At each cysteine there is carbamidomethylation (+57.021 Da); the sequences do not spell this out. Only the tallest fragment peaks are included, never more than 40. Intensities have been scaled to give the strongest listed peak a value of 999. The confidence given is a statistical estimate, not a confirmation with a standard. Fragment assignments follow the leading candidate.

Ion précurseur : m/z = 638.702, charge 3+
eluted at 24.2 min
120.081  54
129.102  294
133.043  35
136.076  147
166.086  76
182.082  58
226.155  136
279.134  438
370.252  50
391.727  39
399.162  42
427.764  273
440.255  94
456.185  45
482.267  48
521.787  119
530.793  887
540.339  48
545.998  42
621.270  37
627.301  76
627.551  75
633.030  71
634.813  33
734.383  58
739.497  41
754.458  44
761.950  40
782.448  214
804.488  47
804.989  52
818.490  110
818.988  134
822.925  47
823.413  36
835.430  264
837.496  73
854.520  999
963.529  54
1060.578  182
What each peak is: y1 +Y = 182.082, y2 +P = 279.134, y6 = 734.383, y7 +T = 835.430, y8 +K = 963.529, y8²⁺ = 482.267, y9 +P = 1060.578, y9²⁺ = 530.793, b7 = 739.497, b7²⁺ = 370.252, b8 +D = 854.520, b8²⁺ = 427.764, b10²⁺ +PK = 540.339, b14²⁺ = 761.950, b15²⁺ +I = 818.490, y9-H2O²⁺ = 521.787, b8-NH3 = 837.496, precursor-NH3³⁺ = 633.030, int PK = 226.155, imm(Y) = 136.076, b15²⁺+i = 818.988
Call: RKGVKAVDPKTGREIPY, probability 99%
Chemical formula: C85H144N26O24
Share of listed intensity explained: 75%
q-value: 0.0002
Protein's organism: Homo sapiens
Order not fixed by the main ion series: R1-V7, G12-E14

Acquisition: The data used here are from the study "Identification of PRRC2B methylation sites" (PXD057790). The biological source of the sample is Homo sapiens. Proteolysis: chymotrypsin. MS instrument: Q Exactive | fragmentation: HCD.